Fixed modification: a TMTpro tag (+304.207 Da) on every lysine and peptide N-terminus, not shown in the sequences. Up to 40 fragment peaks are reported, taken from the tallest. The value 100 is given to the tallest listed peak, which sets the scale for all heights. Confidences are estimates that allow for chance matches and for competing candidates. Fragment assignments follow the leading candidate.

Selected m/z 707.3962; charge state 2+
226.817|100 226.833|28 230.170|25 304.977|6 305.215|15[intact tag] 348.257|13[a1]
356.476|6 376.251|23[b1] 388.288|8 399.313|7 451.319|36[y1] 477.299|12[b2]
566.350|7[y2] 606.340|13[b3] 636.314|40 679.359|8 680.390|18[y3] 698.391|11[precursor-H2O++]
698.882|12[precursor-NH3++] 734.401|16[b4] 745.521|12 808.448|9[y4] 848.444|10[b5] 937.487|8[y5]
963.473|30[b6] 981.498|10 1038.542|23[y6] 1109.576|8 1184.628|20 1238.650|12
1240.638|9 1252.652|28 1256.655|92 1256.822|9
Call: ATEQNDK, firm
Mods: only the fixed ones
Matched intensity: 37%
Measured neutral mass: 1412.778 Da

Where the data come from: The proteins had been digested by trypsin. The measurements were made on Orbitrap Fusion Lumos.